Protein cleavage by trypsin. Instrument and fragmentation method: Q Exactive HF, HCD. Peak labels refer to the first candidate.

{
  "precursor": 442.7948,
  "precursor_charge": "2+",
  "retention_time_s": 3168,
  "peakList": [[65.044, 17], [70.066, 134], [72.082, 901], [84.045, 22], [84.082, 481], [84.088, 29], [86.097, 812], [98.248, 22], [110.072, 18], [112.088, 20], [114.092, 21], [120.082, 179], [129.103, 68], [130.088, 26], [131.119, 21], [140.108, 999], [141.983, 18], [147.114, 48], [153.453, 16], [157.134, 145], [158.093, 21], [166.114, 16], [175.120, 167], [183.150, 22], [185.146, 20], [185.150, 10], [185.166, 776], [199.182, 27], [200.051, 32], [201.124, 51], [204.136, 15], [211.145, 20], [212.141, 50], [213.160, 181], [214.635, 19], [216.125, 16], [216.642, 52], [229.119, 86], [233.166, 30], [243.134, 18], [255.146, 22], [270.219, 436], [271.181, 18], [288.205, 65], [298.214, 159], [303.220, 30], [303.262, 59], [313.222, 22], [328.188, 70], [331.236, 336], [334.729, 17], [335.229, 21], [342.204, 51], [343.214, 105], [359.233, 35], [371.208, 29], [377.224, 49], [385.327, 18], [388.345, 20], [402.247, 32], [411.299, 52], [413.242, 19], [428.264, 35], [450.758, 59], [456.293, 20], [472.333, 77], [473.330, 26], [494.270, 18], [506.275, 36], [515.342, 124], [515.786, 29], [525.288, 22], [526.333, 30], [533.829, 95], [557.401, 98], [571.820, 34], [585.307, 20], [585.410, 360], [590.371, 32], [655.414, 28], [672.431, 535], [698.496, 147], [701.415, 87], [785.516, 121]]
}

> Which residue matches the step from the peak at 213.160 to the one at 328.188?
Observed difference: 115.028. Matching residue: aspartate (D). Residue mass: 115.027.

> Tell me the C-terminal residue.
Lysine (K)

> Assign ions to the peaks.
147.11,y1 +K
331.24,y2 +K(prop)
557.40,y4 +IL
672.43,y5 +D
785.52,y6 +L
213.16,b2 +VL
328.19,b3 +D
129.10,y1-18
130.09,y1-17
313.22,y2-18
185.17,a2
201.12,int. LD-28
229.12,int. LD
270.22,int. LK(prop)-28
298.21,int. LK(prop)
342.20,int. LDI
411.30,int. ILK(prop)
72.08,imm(V)
84.08,imm(K-17)
86.10,imm(L/I)

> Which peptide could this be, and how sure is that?
VLDILK(prop)K (90%)

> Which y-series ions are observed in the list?
y1, y2, y4, y5 and y6.

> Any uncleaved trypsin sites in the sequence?
It has none.

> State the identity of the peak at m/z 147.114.
Identity of m/z 147.114: y1 - the last residue (K), charge 1+.

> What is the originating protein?
Ataxin-10 (ATXN10, Q9UBB4), residues 50 to 56.